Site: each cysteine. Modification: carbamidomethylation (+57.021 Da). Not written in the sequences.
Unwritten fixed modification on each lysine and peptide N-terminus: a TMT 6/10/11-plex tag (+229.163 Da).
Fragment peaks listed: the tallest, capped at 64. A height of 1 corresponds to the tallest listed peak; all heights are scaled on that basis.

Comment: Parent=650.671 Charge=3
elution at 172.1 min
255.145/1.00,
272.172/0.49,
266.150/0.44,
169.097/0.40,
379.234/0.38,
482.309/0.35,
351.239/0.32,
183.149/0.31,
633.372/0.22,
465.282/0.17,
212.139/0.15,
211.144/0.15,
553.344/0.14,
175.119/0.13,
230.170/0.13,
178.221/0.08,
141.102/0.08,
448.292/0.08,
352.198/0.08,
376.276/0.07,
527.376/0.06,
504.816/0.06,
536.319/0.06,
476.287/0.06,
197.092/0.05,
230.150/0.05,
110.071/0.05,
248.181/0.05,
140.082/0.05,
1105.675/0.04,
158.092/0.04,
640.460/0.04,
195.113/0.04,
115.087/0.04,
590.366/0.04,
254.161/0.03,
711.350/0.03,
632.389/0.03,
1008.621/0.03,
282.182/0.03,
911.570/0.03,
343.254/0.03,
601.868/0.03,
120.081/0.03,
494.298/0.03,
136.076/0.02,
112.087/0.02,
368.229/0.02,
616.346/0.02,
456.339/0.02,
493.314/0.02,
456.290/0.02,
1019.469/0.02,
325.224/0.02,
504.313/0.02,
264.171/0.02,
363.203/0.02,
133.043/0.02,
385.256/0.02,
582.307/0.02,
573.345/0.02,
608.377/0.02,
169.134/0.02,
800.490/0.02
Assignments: y1 175.119, y4 582.307, y5 711.350, y8 1019.469, b1 343.254, b2 456.339, b3 527.376, b4 640.460, b5 800.490, y1-NH3 158.092, imm. H 110.071, imm. R-NH3 112.087, imm. C(cam) 133.043, imm. Y 136.076, whole tag 230.170
Putative peptide: ILALCMGNHELYMR
P(correct): 90%
Mods: only the fixed ones
Molecular formula: C82[13C]4H141N22[15N]O22S3
Theoretical neutral mass: 1948.9888 Da
Matched intensity: 10%
Bonds covered: 9 of 13
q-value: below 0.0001
Residues whose order the peaks leave open: G7-H9, L11-M13

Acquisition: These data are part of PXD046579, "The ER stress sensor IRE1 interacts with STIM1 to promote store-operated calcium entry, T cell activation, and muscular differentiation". Species sampled: Mus musculus. The peptides result from digestion with trypsin. The instrument in this experiment was Orbitrap Fusion Lumos; ions were fragmented by HCD.